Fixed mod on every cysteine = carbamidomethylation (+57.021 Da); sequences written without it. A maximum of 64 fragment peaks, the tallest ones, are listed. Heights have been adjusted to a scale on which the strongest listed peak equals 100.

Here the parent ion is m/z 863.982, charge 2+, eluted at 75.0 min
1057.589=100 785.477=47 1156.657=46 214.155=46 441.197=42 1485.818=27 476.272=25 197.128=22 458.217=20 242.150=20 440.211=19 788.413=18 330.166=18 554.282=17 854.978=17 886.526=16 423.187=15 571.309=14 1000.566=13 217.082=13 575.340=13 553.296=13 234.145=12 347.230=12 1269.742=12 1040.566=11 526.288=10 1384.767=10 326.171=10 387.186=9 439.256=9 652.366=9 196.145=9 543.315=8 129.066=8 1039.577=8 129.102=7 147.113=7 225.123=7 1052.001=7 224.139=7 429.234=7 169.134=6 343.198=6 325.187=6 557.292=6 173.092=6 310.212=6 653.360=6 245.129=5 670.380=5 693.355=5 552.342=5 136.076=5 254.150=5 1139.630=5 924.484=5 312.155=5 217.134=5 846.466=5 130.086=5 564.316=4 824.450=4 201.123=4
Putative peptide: QITDLVGNTPLVELSK (confident)
Elemental formula: C76H131N19O26
Monoisotopic mass: 1725.9513 Da
Explained intensity: 79%
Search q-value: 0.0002
Protein: Cysteine synthase (cysK, D8DV72)
Organism: Segatella baroniae
Measured neutral mass: 1725.949 Da
Residues whose order the peaks leave open: Q1-I2, P10-L11
Ion assignments: y10 = 1057.589, y7 = 785.477, y11 = 1156.657, a2 = 214.155, b4-NH3 = 441.197, y14 = 1485.818, y4 = 476.272, b2 = 242.150, b4-H2O = 440.211, int ITD = 330.166, b5-NH3 = 554.282, precursor-H2O^2 = 854.978, y8 = 886.526, b5 = 571.309, y9 = 1000.566, int TD = 217.082, y5 = 575.340, b5-H2O = 553.296, y2 = 234.145, y3 = 347.230, y12 = 1269.742, y10-NH3 = 1040.566, y13 = 1384.767, b3-NH3 = 326.171, int PLVE = 439.256, b6-H2O = 652.366, a5 = 543.315, y10-H2O = 1039.577, y1-H2O = 129.102, y1 = 147.113, b2-NH3 = 225.123, b2-H2O = 224.139, int TDLV = 429.234, b3 = 343.198, b3-H2O = 325.187, int PLV = 310.212, b6 = 670.380, int PLVEL = 552.342, y11-NH3 = 1139.630, b9-H2O = 924.484, int ITD-H2O = 312.155, y1-NH3 = 130.086, int LS = 201.123

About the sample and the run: The sample was prepared from Segatella baroniae B14. Experimental condition: strain: B14; material: cells; medium: M2-B. The proteins had been digested by trypsin. Instrument: Q Exactive HF; fragmentation: HCD.